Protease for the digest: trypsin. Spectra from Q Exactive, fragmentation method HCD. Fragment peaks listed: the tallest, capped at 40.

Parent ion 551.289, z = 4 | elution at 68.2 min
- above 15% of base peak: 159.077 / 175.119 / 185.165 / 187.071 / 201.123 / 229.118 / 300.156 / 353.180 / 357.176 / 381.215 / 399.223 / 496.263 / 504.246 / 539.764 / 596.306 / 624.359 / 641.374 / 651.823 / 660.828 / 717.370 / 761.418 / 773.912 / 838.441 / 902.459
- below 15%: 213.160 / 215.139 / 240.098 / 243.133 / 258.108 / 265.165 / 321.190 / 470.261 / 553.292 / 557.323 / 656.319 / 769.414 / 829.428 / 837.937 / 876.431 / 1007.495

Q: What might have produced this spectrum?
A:
1) DALVEQLIEIAMDHKPSHR - almost certain, 99%

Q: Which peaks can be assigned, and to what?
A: {"175.119": "y1+", "496.263": "y4+", "624.359": "y5+", "761.418": "y6+", "381.215": "y6++", "504.246": "y8++", "539.764": "y9++", "596.306": "y10++", "660.828": "y11++", "717.370": "y12++", "773.912": "y13++", "837.937": "y14++", "187.071": "b2+", "300.156": "b3+", "399.223": "b4+", "656.319": "b6+", "769.414": "b7+", "651.823": "y11-H2O++", "829.428": "y14-NH3++", "159.077": "a2+", "185.165": "internal-LV-CO", "201.123": "internal-VE-CO", "213.160": "internal-LV", "215.139": "internal-IE-CO", "229.118": "internal-VE", "240.098": "internal-EQ-H2O", "243.133": "internal-IE", "258.108": "internal-EQ", "357.176": "internal-VEQ", "470.261": "internal-LVEQ", "838.441": "y14++ isotope"}

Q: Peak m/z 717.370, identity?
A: m/z 717.370: y12++, the last 12 residues (IEIAMDHKPSHR), charge 2+.

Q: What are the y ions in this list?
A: y1, y4, y5, y6, y8, y9, y10, y11, y12, y13 and y14.

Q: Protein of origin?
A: Programmed cell death protein 4 (PSYICH_LOCUS12890, A0A9P0D8A5), residues 168 to 186.